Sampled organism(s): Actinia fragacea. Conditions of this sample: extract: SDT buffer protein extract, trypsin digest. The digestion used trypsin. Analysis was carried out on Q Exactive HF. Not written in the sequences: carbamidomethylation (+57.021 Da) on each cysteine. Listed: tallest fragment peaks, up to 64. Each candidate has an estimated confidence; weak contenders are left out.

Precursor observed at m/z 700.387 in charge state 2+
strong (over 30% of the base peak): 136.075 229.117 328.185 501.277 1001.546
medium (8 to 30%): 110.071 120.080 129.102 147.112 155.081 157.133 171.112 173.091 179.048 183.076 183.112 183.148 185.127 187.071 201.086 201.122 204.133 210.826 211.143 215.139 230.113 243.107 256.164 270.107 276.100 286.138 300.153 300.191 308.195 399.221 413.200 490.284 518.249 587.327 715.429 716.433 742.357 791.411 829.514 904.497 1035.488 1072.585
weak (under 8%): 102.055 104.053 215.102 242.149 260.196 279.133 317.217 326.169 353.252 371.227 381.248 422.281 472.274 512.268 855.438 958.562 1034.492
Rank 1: LDVAPLSDVTEIK
Assignment confidence: very strong
Lower-ranked matches: nothing close
Modified residues: none
Explained intensity: 46%
Cleavages seen: 8 of 12
Termini: one end was not made by the enzyme
Annotation: 147.11 y1 | 260.20 y2 | 490.28 y4 | 791.41 y7 | 904.50 y8 | 1001.55 y9 | 501.28 y9^2 | 1072.59 y10 | 229.12 b2 | 328.19 b3 | 399.22 b4 | 129.10 y1-H2O | 371.23 y3-H2O | 472.27 y4-H2O | 201.12 a2 | 300.19 a3 | 286.14 int. DVA | 381.25 int. VAPL | 413.20 int. PLSD | 512.27 int. PLSDV | 102.06 immonium E